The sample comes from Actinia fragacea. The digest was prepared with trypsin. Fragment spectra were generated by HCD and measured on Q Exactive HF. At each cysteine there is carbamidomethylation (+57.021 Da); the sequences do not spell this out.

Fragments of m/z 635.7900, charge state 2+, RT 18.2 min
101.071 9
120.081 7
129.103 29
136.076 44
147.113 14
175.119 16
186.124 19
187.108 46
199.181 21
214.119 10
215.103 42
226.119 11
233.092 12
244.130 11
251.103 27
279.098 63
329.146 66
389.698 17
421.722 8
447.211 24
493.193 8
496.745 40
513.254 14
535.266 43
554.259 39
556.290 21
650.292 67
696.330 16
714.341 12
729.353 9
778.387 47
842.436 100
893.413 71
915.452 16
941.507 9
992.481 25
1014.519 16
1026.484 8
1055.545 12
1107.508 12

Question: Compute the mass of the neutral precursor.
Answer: With 1.00728 as the proton mass, (m/z − 1.00728) × 2 = 1269.565 Da.

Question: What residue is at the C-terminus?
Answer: Arginine (R)

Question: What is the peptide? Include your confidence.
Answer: YDVDKDSCIR, 0.99

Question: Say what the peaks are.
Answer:
175.119	y_1
535.266	y_4
650.292	y_5
778.387	y_6
389.698	y_6++
893.413	y_7
447.211	y_7++
992.481	y_8
496.745	y_8++
1107.508	y_9
554.259	y_9++
279.098	b_2
493.193	b_4
251.103	a_2
187.108	int DV-CO
215.103	int DV
244.130	int DK
136.076	immonium Y

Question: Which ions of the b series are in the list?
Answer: b2 and b4.

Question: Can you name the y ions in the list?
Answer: y1, y4, y5, y6, y7, y8 and y9.

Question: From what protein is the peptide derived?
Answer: Voltage-dependent anion-selective channel protein 2-like (LOC116298539, A0A6P8ICS7, Actinia tenebrosa), residues 226 to 235.

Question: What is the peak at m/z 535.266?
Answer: m/z 535.266: y_4, the last 4 residues (SCIR), charge 1+.